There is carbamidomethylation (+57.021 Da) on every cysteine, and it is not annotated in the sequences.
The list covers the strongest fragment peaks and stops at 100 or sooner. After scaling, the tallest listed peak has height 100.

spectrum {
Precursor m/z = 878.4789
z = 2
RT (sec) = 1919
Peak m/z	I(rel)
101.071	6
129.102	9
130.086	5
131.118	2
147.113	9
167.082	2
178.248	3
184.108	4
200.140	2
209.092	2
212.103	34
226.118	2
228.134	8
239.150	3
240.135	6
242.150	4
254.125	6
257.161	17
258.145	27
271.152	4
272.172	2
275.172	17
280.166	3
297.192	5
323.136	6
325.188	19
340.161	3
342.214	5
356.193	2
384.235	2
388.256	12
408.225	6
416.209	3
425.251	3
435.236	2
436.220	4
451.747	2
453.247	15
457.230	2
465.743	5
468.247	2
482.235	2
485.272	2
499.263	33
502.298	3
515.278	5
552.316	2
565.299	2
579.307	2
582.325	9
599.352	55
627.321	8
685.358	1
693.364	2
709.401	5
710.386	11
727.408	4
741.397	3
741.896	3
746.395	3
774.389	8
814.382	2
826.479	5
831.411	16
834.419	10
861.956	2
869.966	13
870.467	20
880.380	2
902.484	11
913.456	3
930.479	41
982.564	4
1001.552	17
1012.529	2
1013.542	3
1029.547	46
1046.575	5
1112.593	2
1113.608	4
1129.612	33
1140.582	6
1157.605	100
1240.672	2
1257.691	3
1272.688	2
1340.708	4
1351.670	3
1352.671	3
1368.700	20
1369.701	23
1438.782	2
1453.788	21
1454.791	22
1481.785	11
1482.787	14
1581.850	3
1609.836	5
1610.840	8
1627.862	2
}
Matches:
1. NRIDQFGVVQPNIQK | high
Modified residues: none
Theoretical neutral mass: 1754.9428 Da
Error: +0.3 ppm
Bonds covered: 13 of 14
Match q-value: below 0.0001
Precursor neutral mass: 1754.943 Da
Residues the ladder does not order: N1-R2
Fragment assignments:
147.11 → y_1
275.17 → y_2
388.26 → y_3
502.30 → y_4
599.35 → y_5
727.41 → y_6
826.48 → y_7
982.56 → y_9
1257.69 → y_11
271.15 → b_2
384.24 → b_3
499.26 → b_4
627.32 → b_5
774.39 → b_6
831.41 → b_7
416.21 → b_7 2+
930.48 → b_8
465.74 → b_8 2+
1029.55 → b_9
515.28 → b_9 2+
1157.61 → b_10
579.31 → b_10 2+
1368.70 → b_12
1481.79 → b_13
741.40 → b_13 2+
1609.84 → b_14
129.10 → y_1-H2O
130.09 → y_1-NH3
257.16 → y_2-H2O
258.15 → y_2-NH3
485.27 → y_4-NH3
582.33 → y_5-NH3
710.39 → y_6-NH3
1240.67 → y_11-NH3
254.13 → b_2-NH3
482.24 → b_4-NH3
814.38 → b_7-NH3
913.46 → b_8-NH3
457.23 → b_8-NH3 2+
1012.53 → b_9-NH3
1140.58 → b_10-NH3
1351.67 → b_12-NH3
746.40 → a_6
902.48 → a_8
1001.55 → a_9
1129.61 → a_10
1340.71 → a_12
1453.79 → a_13
1581.85 → a_14
869.97 → precursor-NH3 2+
184.11 → PN-CO internal
200.14 → VQ-CO internal
212.10 → PN internal
226.12 → QP internal
228.13 → VQ internal
242.15 → IQ internal
325.19 → VQP internal
340.16 → QPN internal
356.19 → NIQ internal
453.25 → QPNI internal
101.07 → imm(Q)
741.90 → b_13 2+ iso1
870.47 → precursor-NH3 2+ iso1
1352.67 → b_12-NH3 iso1
1369.70 → b_12 iso1
1454.79 → a_13 iso1
1482.79 → b_13 iso1
1610.84 → b_14 iso1

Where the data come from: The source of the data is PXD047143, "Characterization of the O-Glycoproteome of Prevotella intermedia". Derived from Prevotella intermedia ATCC 25611 = DSM 20706. The sample: strain: ATCC 25611. Digestion enzyme: trypsin. Data acquired on Orbitrap Fusion Lumos.